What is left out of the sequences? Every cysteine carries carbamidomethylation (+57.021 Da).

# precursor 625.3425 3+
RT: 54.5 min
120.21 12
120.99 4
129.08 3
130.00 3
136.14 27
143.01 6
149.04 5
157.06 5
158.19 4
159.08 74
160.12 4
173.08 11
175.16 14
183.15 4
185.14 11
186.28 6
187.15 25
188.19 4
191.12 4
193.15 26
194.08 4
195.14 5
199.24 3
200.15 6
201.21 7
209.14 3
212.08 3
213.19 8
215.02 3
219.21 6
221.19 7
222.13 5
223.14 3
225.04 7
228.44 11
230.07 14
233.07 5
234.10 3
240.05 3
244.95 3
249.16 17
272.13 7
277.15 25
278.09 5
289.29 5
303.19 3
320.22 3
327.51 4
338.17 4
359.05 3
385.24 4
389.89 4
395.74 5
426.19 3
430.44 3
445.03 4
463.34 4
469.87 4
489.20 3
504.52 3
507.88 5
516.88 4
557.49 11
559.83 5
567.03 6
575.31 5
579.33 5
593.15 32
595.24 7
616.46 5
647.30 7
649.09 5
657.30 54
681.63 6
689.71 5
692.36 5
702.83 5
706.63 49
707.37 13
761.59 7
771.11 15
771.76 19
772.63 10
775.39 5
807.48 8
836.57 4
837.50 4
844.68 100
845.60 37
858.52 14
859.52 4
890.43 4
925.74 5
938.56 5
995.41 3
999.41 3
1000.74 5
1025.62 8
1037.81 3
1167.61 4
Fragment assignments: 175.16 y1 | 575.31 y5 | 858.52 y8 | 593.15 y11++ | 657.30 y12++ | 706.63 y13++ | 771.11 y14++ | 844.68 y15++ | 187.15 b2 | 463.34 b4 | 159.08 a2 | 557.49 y10++ or b10++ | 120.21 imm F | 859.52 y8 13C
Candidate sequences:
1. SVFEVQAVRPGETVTVR, probability 99%
Theoretical neutral mass: 1873.0058 Da
Error: -0.0 ppm
Species: Mycolicibacterium smegmatis
Residues whose order the peaks leave open: S1-V2, A7-R9, P10-E12, T13-V16

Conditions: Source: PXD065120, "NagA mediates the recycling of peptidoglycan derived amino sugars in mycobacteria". The sample derives from Mycolicibacterium smegmatis. Recorded for this sample: material: whole cells; medium: Middlebrook 7H9; time: mid-exponential phase (OD600 0.8); genotype: wild type. Proteolytic enzyme: trypsin. The instrument was Orbitrap Fusion. Fragment tolerance: 0.5 m/z.